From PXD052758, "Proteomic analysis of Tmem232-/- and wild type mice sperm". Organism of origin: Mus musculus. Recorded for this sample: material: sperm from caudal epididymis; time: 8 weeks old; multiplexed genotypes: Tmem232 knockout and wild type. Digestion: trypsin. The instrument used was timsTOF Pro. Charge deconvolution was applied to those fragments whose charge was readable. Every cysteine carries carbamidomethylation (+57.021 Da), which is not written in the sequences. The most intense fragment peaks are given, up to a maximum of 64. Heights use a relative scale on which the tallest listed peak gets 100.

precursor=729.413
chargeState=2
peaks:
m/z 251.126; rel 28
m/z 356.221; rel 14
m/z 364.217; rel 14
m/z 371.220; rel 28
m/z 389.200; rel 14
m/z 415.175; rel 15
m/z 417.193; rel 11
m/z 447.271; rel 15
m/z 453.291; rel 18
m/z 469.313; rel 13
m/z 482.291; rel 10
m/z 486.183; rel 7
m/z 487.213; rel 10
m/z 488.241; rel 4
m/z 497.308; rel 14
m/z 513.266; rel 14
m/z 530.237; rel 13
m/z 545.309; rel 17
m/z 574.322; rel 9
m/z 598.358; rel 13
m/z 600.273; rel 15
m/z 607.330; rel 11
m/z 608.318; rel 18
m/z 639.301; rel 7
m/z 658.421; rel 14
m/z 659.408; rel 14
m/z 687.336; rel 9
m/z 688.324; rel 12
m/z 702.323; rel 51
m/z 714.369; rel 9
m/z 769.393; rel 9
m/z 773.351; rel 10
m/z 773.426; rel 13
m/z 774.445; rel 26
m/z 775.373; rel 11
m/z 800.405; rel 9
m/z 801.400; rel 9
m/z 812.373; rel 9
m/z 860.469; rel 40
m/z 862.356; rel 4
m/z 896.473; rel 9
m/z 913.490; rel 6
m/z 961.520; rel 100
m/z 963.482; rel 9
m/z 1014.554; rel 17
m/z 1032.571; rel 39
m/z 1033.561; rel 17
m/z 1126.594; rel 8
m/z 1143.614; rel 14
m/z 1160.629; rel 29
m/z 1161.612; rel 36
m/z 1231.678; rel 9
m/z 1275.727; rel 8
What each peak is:
m/z 658.421: y_6
m/z 773.426: y_7
m/z 860.469: y_8
m/z 961.520: y_9
m/z 1032.571: y_10
m/z 1160.629: y_11
m/z 497.308: b_5
m/z 598.358: b_6
m/z 800.405: b_8
m/z 913.490: b_9
m/z 1014.554: y_10-H2O
m/z 607.330: y_12-H2O++
m/z 896.473: b_9-NH3
m/z 469.313: a_5
Top hit: ILAQATSDLVN(deam)AIK - high
PTMs: deamidation on N11
Formula: C64H112N16O22
Theoretical neutral mass: 1456.8137 Da
Explained intensity: 37%
Backbone bonds with an ion: 7 of 13
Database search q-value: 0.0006
Precursor neutral mass: 1456.811 Da
Residues whose order the peaks leave open: I1-A3, V10-K14